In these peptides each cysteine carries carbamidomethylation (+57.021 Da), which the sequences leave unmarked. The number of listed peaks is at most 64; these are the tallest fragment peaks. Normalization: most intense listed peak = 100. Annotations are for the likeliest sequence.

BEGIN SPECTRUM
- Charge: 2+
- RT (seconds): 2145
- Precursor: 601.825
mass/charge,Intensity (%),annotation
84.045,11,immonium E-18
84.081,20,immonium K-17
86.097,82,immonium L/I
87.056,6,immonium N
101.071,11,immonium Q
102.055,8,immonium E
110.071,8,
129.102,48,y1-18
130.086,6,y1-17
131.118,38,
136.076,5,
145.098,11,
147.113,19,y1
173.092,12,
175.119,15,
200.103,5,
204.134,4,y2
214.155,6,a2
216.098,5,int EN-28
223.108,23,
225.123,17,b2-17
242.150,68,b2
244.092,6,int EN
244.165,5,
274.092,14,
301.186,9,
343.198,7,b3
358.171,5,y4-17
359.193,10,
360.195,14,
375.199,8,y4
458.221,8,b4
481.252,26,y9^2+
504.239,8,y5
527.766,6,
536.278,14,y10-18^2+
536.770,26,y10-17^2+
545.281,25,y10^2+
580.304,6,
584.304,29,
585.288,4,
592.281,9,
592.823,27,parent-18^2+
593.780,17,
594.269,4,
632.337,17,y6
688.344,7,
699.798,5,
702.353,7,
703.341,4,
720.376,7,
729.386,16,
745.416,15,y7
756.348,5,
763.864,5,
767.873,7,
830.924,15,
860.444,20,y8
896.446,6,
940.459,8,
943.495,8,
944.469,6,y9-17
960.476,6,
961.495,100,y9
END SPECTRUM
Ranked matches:
  LQTDIKENGGK, 0.99
Modified residues: none | Chemical formula: C50H87N15O19 | Calculated monoisotopic mass: 1201.6303 Da | Matched intensity: 64% | Bond coverage: 9 of 10 | Taxon: Homo sapiens | Observed mass: 1201.635 Da | Order taken from the database: N8-G9

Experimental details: The biological source of the sample is Homo sapiens. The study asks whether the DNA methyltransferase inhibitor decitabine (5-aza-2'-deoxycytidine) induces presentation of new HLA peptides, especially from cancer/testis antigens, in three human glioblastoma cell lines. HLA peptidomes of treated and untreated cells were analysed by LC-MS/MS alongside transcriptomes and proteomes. Sample conditions: material: glioblastoma cell line cells. The method of fragmentation was HCD.